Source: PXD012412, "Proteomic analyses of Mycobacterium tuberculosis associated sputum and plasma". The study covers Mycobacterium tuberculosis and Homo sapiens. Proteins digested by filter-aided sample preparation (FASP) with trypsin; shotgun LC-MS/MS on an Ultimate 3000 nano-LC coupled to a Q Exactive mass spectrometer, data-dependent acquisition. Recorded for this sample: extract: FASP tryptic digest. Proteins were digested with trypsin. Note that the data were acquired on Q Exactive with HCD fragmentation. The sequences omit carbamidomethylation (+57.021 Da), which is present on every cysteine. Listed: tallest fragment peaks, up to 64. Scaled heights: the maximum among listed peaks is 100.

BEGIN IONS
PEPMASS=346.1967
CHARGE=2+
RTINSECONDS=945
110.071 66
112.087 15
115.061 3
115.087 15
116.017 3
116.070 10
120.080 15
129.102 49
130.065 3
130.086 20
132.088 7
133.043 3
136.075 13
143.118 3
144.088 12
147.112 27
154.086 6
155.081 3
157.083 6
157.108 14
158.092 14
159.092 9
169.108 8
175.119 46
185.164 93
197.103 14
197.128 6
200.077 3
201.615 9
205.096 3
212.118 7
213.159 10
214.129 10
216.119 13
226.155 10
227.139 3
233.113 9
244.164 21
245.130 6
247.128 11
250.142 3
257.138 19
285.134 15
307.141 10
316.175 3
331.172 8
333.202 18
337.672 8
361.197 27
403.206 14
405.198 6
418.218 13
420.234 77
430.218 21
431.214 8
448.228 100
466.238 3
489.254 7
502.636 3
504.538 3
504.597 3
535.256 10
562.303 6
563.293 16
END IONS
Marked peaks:
y1+ +K	147.112
y2+ +P	244.164
b5+	448.228
y1-NH3+	130.086
y2-H2O+	226.155
y2-NH3+	227.139
b5-H2O+	430.218
a2+	129.102
a5+	420.234
immonium H	110.071
Assignment: VGGPHPK
Probability: 70%
Observed mass: 690.379 Da